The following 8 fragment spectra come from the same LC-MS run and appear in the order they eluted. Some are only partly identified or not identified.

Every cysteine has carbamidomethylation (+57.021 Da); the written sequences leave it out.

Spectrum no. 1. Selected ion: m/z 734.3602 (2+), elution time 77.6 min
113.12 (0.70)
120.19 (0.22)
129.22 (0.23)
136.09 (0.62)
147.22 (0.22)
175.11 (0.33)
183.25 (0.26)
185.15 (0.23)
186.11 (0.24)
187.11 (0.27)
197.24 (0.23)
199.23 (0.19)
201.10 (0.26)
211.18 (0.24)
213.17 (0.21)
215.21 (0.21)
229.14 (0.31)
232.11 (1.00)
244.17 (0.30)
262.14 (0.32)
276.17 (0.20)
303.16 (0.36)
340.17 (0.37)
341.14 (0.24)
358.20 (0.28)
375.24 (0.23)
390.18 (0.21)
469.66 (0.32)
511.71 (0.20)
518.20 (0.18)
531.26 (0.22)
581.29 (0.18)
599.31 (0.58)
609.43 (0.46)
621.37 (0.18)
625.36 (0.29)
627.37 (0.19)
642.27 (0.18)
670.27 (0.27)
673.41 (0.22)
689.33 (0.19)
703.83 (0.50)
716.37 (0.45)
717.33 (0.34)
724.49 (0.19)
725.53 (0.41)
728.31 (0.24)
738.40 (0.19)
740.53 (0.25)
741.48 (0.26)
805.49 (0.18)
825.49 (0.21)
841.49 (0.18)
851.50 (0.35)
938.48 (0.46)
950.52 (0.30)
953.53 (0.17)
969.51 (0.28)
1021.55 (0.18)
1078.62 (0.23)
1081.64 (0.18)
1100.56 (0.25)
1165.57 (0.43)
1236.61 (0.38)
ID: [Carbamyl]-GMASGAVIESFLDK (likely, 80%)
Assigned peaks:
113.12 (0.70) = ?
120.19 (0.22) = imm. F
129.22 (0.23) = y1-H2O
136.09 (0.62) = ?
147.22 (0.22) = y1
175.11 (0.33) = ?
183.25 (0.26) = ?
185.15 (0.23) = ?
186.11 (0.24) = ?
187.11 (0.27) = ?
197.24 (0.23) = ?
199.23 (0.19) = ?
201.10 (0.26) = ?
211.18 (0.24) = ?
213.17 (0.21) = ?
215.21 (0.21) = ?
229.14 (0.31) = ?
232.11 (1.00) = b2
244.17 (0.30) = y2-H2O
262.14 (0.32) = y2
276.17 (0.20) = ?
303.16 (0.36) = b3
340.17 (0.37) = ?
341.14 (0.24) = ?
358.20 (0.28) = y3-NH3
375.24 (0.23) = y3
390.18 (0.21) = b4
469.66 (0.32) = ?
511.71 (0.20) = ?
518.20 (0.18) = b6
531.26 (0.22) = ?
581.29 (0.18) = ?
599.31 (0.58) = b7-H2O
609.43 (0.46) = y5
621.37 (0.18) = ?
625.36 (0.29) = ?
627.37 (0.19) = ?
642.27 (0.18) = ?
670.27 (0.27) = ?
673.41 (0.22) = ?
689.33 (0.19) = ?
703.83 (0.50) = ?
716.37 (0.45) = ?
717.33 (0.34) = ?
724.49 (0.19) = ?
725.53 (0.41) = p-H2O 2+
728.31 (0.24) = ?
738.40 (0.19) = y6
740.53 (0.25) = ?
741.48 (0.26) = ?
805.49 (0.18) = ?
825.49 (0.21) = ?
841.49 (0.18) = b9-H2O
851.50 (0.35) = y7
938.48 (0.46) = ?
950.52 (0.30) = y8
953.53 (0.17) = ?
969.51 (0.28) = ?
1021.55 (0.18) = y9
1078.62 (0.23) = y10
1081.64 (0.18) = ?
1100.56 (0.25) = ?
1165.57 (0.43) = y11
1236.61 (0.38) = y12

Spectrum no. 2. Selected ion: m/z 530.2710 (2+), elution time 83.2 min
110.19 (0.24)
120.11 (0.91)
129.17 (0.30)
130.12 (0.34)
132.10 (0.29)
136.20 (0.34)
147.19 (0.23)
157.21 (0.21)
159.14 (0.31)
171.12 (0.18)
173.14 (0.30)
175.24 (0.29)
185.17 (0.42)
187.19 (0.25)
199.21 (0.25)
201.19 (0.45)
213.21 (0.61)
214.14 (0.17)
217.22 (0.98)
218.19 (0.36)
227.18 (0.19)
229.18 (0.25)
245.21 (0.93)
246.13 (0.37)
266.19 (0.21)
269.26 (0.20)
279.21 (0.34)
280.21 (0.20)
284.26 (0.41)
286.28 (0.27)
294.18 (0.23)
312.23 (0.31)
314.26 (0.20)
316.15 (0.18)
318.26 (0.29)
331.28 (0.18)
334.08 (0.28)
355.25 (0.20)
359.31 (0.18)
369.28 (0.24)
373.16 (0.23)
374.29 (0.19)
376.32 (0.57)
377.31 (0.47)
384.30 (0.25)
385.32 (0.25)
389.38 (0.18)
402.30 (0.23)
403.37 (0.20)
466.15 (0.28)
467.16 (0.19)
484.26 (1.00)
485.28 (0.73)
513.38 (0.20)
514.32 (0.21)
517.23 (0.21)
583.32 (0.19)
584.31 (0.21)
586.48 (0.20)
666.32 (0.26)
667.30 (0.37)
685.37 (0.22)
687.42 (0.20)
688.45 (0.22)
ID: [Delta:H(2)C(2)]-EGVGDVTPFL (probable, 85%)
Monoisotopic mass: 1058.5284 Da
Assigned peaks:
110.19 (0.24) = ?
120.11 (0.91) = imm. F
129.17 (0.30) = ?
130.12 (0.34) = ?
132.10 (0.29) = y1
136.20 (0.34) = ?
147.19 (0.23) = ?
157.21 (0.21) = ?
159.14 (0.31) = ?
171.12 (0.18) = ?
173.14 (0.30) = ?
175.24 (0.29) = ?
185.17 (0.42) = a2
187.19 (0.25) = ?
199.21 (0.25) = ?
201.19 (0.45) = ?
213.21 (0.61) = b2
214.14 (0.17) = ?
217.22 (0.98) = ?
218.19 (0.36) = ?
227.18 (0.19) = ?
229.18 (0.25) = ?
245.21 (0.93) = ?
246.13 (0.37) = ?
266.19 (0.21) = ?
269.26 (0.20) = ?
279.21 (0.34) = y2
280.21 (0.20) = ?
284.26 (0.41) = a3
286.28 (0.27) = ?
294.18 (0.23) = b3-H2O
312.23 (0.31) = b3
314.26 (0.20) = ?
316.15 (0.18) = ?
318.26 (0.29) = ?
331.28 (0.18) = ?
334.08 (0.28) = ?
355.25 (0.20) = ?
359.31 (0.18) = ?
369.28 (0.24) = b4
373.16 (0.23) = ?
374.29 (0.19) = ?
376.32 (0.57) = y3
377.31 (0.47) = ?
384.30 (0.25) = ?
385.32 (0.25) = ?
389.38 (0.18) = ?
402.30 (0.23) = ?
403.37 (0.20) = ?
466.15 (0.28) = ?
467.16 (0.19) = ?
484.26 (1.00) = b5
485.28 (0.73) = ?
513.38 (0.20) = ?
514.32 (0.21) = ?
517.23 (0.21) = ?
583.32 (0.19) = b6
584.31 (0.21) = ?
586.48 (0.20) = ?
666.32 (0.26) = b7-H2O
667.30 (0.37) = ?
685.37 (0.22) = ?
687.42 (0.20) = ?
688.45 (0.22) = ?

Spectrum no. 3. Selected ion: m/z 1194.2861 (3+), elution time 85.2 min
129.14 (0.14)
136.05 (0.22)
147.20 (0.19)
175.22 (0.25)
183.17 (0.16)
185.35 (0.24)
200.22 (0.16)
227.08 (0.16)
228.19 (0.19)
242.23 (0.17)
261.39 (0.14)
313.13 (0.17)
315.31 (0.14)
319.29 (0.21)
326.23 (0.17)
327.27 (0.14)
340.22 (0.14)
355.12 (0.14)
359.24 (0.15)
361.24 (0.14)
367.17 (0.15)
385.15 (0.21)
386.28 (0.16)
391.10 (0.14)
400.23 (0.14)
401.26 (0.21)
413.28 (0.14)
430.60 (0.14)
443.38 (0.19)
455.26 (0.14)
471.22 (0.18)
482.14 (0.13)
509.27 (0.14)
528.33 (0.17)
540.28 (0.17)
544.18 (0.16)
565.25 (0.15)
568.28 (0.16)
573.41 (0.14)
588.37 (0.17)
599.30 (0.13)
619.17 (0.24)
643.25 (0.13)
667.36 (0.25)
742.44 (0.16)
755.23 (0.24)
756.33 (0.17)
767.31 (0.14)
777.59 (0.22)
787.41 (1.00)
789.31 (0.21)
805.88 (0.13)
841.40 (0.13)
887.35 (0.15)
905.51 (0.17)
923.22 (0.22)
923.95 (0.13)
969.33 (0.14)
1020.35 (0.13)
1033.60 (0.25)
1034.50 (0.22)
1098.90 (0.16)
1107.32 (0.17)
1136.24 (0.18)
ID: unassigned

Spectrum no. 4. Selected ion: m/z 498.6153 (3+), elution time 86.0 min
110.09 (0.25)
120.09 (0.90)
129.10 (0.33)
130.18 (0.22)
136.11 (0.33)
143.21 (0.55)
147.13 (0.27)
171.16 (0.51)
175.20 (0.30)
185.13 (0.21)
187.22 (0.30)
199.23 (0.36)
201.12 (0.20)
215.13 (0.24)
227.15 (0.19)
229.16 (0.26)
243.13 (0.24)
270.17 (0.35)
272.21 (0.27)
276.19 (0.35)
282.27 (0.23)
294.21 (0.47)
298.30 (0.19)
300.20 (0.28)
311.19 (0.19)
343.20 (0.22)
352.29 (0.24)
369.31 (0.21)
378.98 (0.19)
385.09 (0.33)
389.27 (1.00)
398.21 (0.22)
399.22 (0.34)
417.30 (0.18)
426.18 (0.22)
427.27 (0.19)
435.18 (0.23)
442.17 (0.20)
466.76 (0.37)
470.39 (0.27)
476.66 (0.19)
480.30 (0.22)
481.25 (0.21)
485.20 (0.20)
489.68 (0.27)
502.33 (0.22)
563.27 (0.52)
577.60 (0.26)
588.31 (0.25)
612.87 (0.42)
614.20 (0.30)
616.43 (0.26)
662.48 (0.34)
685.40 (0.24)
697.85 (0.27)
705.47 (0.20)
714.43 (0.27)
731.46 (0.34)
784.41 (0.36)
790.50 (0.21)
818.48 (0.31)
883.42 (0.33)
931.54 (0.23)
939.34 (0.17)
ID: none found

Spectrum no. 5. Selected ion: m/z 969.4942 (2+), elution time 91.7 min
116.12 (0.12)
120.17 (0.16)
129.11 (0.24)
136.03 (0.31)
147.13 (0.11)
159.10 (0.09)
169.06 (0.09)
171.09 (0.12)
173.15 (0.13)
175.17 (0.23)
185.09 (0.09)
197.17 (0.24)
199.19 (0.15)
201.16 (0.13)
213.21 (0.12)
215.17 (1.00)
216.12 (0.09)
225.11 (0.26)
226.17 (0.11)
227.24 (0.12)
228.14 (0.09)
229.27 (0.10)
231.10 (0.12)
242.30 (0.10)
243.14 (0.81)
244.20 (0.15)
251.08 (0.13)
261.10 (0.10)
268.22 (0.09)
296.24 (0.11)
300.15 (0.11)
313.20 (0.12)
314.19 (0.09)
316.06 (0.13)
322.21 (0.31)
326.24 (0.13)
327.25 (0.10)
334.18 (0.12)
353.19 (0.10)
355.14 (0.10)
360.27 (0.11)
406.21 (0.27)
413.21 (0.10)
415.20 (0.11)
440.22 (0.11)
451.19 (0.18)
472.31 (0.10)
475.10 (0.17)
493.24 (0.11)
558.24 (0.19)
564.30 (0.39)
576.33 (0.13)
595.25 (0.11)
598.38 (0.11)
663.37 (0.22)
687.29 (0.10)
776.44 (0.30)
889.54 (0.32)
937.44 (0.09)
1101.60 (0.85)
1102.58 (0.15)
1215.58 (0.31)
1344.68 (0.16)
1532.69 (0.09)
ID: [Acetyl]-TVYSTENPDLLVLEFR (probable, 85%)
Elemental formula: C88H136N20O29
Monoisotopic mass: 1936.9782 Da
Assigned peaks:
116.12 (0.12) = a1
120.17 (0.16) = imm. F
129.11 (0.24) = ?
136.03 (0.31) = imm. Y
147.13 (0.11) = ?
159.10 (0.09) = ?
169.06 (0.09) = ?
171.09 (0.12) = ?
173.15 (0.13) = ?
175.17 (0.23) = y1
185.09 (0.09) = ?
197.17 (0.24) = ?
199.19 (0.15) = ?
201.16 (0.13) = ?
213.21 (0.12) = ?
215.17 (1.00) = a2
216.12 (0.09) = ?
225.11 (0.26) = b2-H2O
226.17 (0.11) = ?
227.24 (0.12) = ?
228.14 (0.09) = ?
229.27 (0.10) = ?
231.10 (0.12) = ?
242.30 (0.10) = ?
243.14 (0.81) = b2
244.20 (0.15) = ?
251.08 (0.13) = ?
261.10 (0.10) = ?
268.22 (0.09) = ?
296.24 (0.11) = ?
300.15 (0.11) = ?
313.20 (0.12) = ?
314.19 (0.09) = ?
316.06 (0.13) = ?
322.21 (0.31) = y2
326.24 (0.13) = ?
327.25 (0.10) = ?
334.18 (0.12) = ?
353.19 (0.10) = ?
355.14 (0.10) = ?
360.27 (0.11) = ?
406.21 (0.27) = b3
413.21 (0.10) = ?
415.20 (0.11) = ?
440.22 (0.11) = ?
451.19 (0.18) = y3
472.31 (0.10) = ?
475.10 (0.17) = ?
493.24 (0.11) = b4
558.24 (0.19) = ?
564.30 (0.39) = y4
576.33 (0.13) = b5-H2O
595.25 (0.11) = ?
598.38 (0.11) = ?
663.37 (0.22) = y5
687.29 (0.10) = ?
776.44 (0.30) = y6
889.54 (0.32) = y7
937.44 (0.09) = ?
1101.60 (0.85) = y9
1102.58 (0.15) = y9 iso1
1215.58 (0.31) = y10
1344.68 (0.16) = y11
1532.69 (0.09) = y13

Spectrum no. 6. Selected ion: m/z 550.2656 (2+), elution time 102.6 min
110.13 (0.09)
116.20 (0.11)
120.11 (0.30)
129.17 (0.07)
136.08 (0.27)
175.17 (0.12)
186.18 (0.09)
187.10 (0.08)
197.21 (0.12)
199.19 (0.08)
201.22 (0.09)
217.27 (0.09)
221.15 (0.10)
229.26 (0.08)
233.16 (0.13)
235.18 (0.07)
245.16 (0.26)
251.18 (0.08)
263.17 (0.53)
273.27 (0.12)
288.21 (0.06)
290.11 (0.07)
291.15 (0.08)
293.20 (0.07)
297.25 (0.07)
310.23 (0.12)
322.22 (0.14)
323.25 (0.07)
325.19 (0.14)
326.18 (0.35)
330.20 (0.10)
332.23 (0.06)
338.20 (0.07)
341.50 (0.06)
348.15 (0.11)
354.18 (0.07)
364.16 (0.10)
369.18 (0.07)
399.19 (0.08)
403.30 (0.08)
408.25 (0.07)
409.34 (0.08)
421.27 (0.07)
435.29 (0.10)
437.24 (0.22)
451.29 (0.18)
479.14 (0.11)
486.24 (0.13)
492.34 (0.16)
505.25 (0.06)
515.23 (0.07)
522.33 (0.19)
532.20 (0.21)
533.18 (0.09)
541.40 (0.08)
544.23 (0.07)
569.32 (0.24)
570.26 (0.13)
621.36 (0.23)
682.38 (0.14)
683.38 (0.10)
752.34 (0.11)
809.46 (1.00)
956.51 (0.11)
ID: [Acetyl]-TFGMEGLFR (probable, 85%)
Elemental formula: C50H74N12O14S
Monoisotopic mass: 1098.5168 Da
Assigned peaks:
110.13 (0.09) = ?
116.20 (0.11) = a1
120.11 (0.30) = imm. F
129.17 (0.07) = ?
136.08 (0.27) = ?
175.17 (0.12) = y1
186.18 (0.09) = ?
187.10 (0.08) = ?
197.21 (0.12) = ?
199.19 (0.08) = ?
201.22 (0.09) = ?
217.27 (0.09) = ?
221.15 (0.10) = ?
229.26 (0.08) = ?
233.16 (0.13) = ?
235.18 (0.07) = ?
245.16 (0.26) = ?
251.18 (0.08) = ?
263.17 (0.53) = a2
273.27 (0.12) = ?
288.21 (0.06) = ?
290.11 (0.07) = ?
291.15 (0.08) = b2
293.20 (0.07) = ?
297.25 (0.07) = ?
310.23 (0.12) = ?
322.22 (0.14) = y2
323.25 (0.07) = ?
325.19 (0.14) = ?
326.18 (0.35) = ?
330.20 (0.10) = b3-H2O
332.23 (0.06) = ?
338.20 (0.07) = ?
341.50 (0.06) = ?
348.15 (0.11) = b3
354.18 (0.07) = ?
364.16 (0.10) = ?
369.18 (0.07) = ?
399.19 (0.08) = ?
403.30 (0.08) = ?
408.25 (0.07) = ?
409.34 (0.08) = ?
421.27 (0.07) = ?
435.29 (0.10) = y3
437.24 (0.22) = ?
451.29 (0.18) = ?
479.14 (0.11) = b4
486.24 (0.13) = ?
492.34 (0.16) = y4
505.25 (0.06) = ?
515.23 (0.07) = ?
522.33 (0.19) = ?
532.20 (0.21) = ?
533.18 (0.09) = ?
541.40 (0.08) = p-H2O 2+
544.23 (0.07) = ?
569.32 (0.24) = ?
570.26 (0.13) = ?
621.36 (0.23) = y5
682.38 (0.14) = ?
683.38 (0.10) = ?
752.34 (0.11) = y6
809.46 (1.00) = y7
956.51 (0.11) = y8

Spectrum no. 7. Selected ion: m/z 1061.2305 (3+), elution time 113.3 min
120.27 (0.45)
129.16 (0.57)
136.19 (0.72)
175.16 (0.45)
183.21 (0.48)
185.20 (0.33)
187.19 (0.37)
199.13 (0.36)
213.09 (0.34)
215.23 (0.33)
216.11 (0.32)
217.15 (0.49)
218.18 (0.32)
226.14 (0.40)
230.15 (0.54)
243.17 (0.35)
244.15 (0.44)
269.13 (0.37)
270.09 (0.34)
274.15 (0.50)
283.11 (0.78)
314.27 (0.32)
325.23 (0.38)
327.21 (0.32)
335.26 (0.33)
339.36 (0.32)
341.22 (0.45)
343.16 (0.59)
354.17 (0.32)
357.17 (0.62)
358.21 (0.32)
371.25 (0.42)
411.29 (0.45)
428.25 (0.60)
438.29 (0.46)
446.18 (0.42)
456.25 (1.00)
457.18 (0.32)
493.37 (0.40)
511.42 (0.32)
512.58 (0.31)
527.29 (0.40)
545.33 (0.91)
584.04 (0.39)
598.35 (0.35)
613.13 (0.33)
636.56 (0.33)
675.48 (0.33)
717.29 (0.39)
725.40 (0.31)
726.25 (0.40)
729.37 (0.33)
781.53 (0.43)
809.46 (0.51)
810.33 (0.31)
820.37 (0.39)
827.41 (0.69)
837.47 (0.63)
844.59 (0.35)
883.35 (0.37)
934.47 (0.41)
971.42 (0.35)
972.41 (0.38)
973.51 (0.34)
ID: TLAGLPGNLPSVTGATEASVLGAIYPANPITQS via the M+1 peak (probable, 90%)
Elemental formula: C141H230N36O47
Monoisotopic mass: 3179.6714 Da
Assigned peaks:
120.27 (0.45) = ?
129.16 (0.57) = ?
136.19 (0.72) = imm. Y
175.16 (0.45) = ?
183.21 (0.48) = ?
185.20 (0.33) = ?
187.19 (0.37) = a2
199.13 (0.36) = ?
213.09 (0.34) = ?
215.23 (0.33) = ?
216.11 (0.32) = ?
217.15 (0.49) = ?
218.18 (0.32) = ?
226.14 (0.40) = ?
230.15 (0.54) = ?
243.17 (0.35) = ?
244.15 (0.44) = ?
269.13 (0.37) = ?
270.09 (0.34) = ?
274.15 (0.50) = ?
283.11 (0.78) = ?
314.27 (0.32) = ?
325.23 (0.38) = ?
327.21 (0.32) = ?
335.26 (0.33) = y3
339.36 (0.32) = ?
341.22 (0.45) = ?
343.16 (0.59) = b4
354.17 (0.32) = ?
357.17 (0.62) = ?
358.21 (0.32) = ?
371.25 (0.42) = ?
411.29 (0.45) = ?
428.25 (0.60) = ?
438.29 (0.46) = ?
446.18 (0.42) = ?
456.25 (1.00) = b5
457.18 (0.32) = b5 iso1
493.37 (0.40) = ?
511.42 (0.32) = ?
512.58 (0.31) = ?
527.29 (0.40) = ?
545.33 (0.91) = y5
584.04 (0.39) = ?
598.35 (0.35) = ?
613.13 (0.33) = ?
636.56 (0.33) = ?
675.48 (0.33) = ?
717.29 (0.39) = ?
725.40 (0.31) = ?
726.25 (0.40) = ?
729.37 (0.33) = ?
781.53 (0.43) = ?
809.46 (0.51) = ?
810.33 (0.31) = ?
820.37 (0.39) = ?
827.41 (0.69) = y8
837.47 (0.63) = b9
844.59 (0.35) = ?
883.35 (0.37) = ?
934.47 (0.41) = b10
971.42 (0.35) = ?
972.41 (0.38) = ?
973.51 (0.34) = ?

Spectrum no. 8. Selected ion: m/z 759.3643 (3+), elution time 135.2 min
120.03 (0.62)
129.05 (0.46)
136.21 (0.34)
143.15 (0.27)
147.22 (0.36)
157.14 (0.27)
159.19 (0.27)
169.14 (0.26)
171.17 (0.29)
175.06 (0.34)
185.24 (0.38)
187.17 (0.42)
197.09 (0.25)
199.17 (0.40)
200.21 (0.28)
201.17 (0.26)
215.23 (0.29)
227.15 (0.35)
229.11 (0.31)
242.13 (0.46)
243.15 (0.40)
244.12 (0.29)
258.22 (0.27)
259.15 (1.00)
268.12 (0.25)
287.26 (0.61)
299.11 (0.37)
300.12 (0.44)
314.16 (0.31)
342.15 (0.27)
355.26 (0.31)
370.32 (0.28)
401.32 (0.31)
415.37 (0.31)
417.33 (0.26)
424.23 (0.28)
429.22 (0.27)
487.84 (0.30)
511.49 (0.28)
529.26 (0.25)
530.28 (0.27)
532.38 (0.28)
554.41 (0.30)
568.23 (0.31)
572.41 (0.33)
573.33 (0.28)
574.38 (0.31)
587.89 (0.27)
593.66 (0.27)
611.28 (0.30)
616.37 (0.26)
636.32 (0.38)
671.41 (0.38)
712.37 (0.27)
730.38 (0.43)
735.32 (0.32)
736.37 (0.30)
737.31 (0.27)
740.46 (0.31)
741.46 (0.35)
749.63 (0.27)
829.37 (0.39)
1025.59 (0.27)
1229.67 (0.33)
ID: TSGM[Oxidation]GPANPIASNSTAEGKAQNR via the M+1 peak (possible, 50%)
Assigned peaks:
120.03 (0.62) = ?
129.05 (0.46) = ?
136.21 (0.34) = ?
143.15 (0.27) = ?
147.22 (0.36) = ?
157.14 (0.27) = y1-H2O
159.19 (0.27) = ?
169.14 (0.26) = ?
171.17 (0.29) = b2-H2O
175.06 (0.34) = y1
185.24 (0.38) = ?
187.17 (0.42) = ?
197.09 (0.25) = b4 2+
199.17 (0.40) = ?
200.21 (0.28) = ?
201.17 (0.26) = ?
215.23 (0.29) = ?
227.15 (0.35) = ?
229.11 (0.31) = ?
242.13 (0.46) = ?
243.15 (0.40) = ?
244.12 (0.29) = ?
258.22 (0.27) = ?
259.15 (1.00) = ?
268.12 (0.25) = ?
287.26 (0.61) = ?
299.11 (0.37) = ?
300.12 (0.44) = ?
314.16 (0.31) = ?
342.15 (0.27) = ?
355.26 (0.31) = ?
370.32 (0.28) = ?
401.32 (0.31) = ?
415.37 (0.31) = ?
417.33 (0.26) = y3
424.23 (0.28) = ?
429.22 (0.27) = ?
487.84 (0.30) = y9 2+
511.49 (0.28) = ?
529.26 (0.25) = b6-H2O
530.28 (0.27) = ?
532.38 (0.28) = ?
554.41 (0.30) = ?
568.23 (0.31) = ?
572.41 (0.33) = ?
573.33 (0.28) = ?
574.38 (0.31) = ?
587.89 (0.27) = ?
593.66 (0.27) = ?
611.28 (0.30) = ?
616.37 (0.26) = y5
636.32 (0.38) = ?
671.41 (0.38) = ?
712.37 (0.27) = ?
730.38 (0.43) = ?
735.32 (0.32) = ?
736.37 (0.30) = ?
737.31 (0.27) = ?
740.46 (0.31) = ?
741.46 (0.35) = ?
749.63 (0.27) = ?
829.37 (0.39) = b9 or y16 2+
1025.59 (0.27) = ?
1229.67 (0.33) = ?

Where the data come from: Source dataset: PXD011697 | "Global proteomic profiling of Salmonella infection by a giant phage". Proteins were digested with trypsin. For these measurements the instrument was Orbitrap Fusion Lumos. Low-resolution MS/MS; allow 0.5 m/z on fragment masses.